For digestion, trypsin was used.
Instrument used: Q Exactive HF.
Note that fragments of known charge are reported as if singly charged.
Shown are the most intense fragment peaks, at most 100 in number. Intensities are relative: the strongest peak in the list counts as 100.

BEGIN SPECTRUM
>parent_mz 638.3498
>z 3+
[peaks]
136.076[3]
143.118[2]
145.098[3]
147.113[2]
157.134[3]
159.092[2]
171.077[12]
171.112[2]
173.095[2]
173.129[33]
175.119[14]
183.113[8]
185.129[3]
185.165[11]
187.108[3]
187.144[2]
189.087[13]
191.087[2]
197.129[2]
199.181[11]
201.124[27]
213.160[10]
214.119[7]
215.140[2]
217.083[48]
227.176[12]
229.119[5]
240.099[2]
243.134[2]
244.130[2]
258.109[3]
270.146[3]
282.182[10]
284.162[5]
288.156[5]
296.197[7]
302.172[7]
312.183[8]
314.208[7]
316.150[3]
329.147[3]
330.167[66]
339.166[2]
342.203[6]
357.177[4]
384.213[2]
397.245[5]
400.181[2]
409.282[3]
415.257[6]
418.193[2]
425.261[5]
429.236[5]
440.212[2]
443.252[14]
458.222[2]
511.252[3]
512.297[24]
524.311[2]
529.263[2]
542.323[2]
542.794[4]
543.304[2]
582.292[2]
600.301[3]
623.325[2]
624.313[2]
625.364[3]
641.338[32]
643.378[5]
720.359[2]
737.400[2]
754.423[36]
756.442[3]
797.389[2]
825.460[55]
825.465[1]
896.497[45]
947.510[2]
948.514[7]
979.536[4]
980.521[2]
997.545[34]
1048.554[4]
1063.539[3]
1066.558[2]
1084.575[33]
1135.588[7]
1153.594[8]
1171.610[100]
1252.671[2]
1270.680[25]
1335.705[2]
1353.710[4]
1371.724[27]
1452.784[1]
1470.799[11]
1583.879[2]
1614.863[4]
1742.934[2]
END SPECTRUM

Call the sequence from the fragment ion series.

The precursor has m/z 638.3498 and charge 3+, which gives a neutral mass of 1912.028 Da.

From the C-terminus, the y series, with water plus one proton (19.018) as its origin:
y1 175.119: +156.101 = R
y3 425.261: +250.142 = a gap, perhaps H + L/I
y4 512.297: +87.036 = S
y5 641.338: +129.041 = E
y6 754.423: +113.085 = L/I
y7 825.460: +71.037 = A
y8 896.497: +71.037 = A
y9 997.545: +101.048 = T
y10 1084.575: +87.030 = S
y11 1171.610: +87.035 = S
y12 1270.680: +99.070 = V
y13 1371.724: +101.044 = T
y14 1470.799: +99.075 = V
y15 1583.879: +113.080 = L/I
End of the y ladder to MH+: 329.16 = unidentified residues

Starting from a proton (1.007), the b series reads from the N-terminus:
b2 217.083: +216.076 = a gap, perhaps D + T, or E + S
b3 330.167: +113.084 = L/I
b4 443.252: +113.085 = L/I
b5 542.323: +99.071 = V

Together the steps give [gap 216.076]LLVTVSSTAALES[gap 250.142]R, with each open stretch written as its mass. L = Leu or Ile.

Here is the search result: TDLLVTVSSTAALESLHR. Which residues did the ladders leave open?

TD accounts for the 216.076 gap (calc. 216.075).
LH accounts for the 250.142 gap (calc. 250.143).
Total: 1912.027 Da calculated, 1912.028 Da from the precursor.

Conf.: very high, 99%
Labelled peaks:
145.098 → TA-CO internal
157.134 → AL-CO internal
173.095 → TA internal
173.129 → VT-CO internal
175.119 → y1+
183.113 → VT-H2O internal
185.129 → AL internal
185.165 → LV-CO internal
187.108 → VS internal
189.087 → a2+
199.181 → LL-CO internal
201.124 → VT internal
213.160 → LV internal
215.140 → LE-CO internal
217.083 → b2+
227.176 → LL internal
229.119 → DL internal
243.134 → LE internal
244.130 → TAA internal
270.146 → TVS-H2O internal
288.156 → TVS internal
296.197 → LVT-H2O internal
302.172 → a3+
314.208 → LVT internal
330.167 → b3+
342.203 → DLL internal
415.257 → a4+
425.261 → y3+
443.252 → b4+
512.297 → y4+
524.311 → b5-H2O+
542.323 → b5+
542.794 → y10++
623.325 → y5-H2O+
624.313 → y5-NH3+
641.338 → y5+
737.400 → y6-NH3+
754.423 → y6+
825.460 → y7+
896.497 → y8+
979.536 → y9-H2O+
980.521 → y9-NH3+
997.545 → y9+
1066.558 → y10-H2O+
1084.575 → y10+
1153.594 → y11-H2O+
1171.610 → y11+
1252.671 → y12-H2O+
1270.680 → y12+
1353.710 → y13-H2O+
1371.724 → y13+
1452.784 → y14-H2O+
1470.799 → y14+
1583.879 → y15+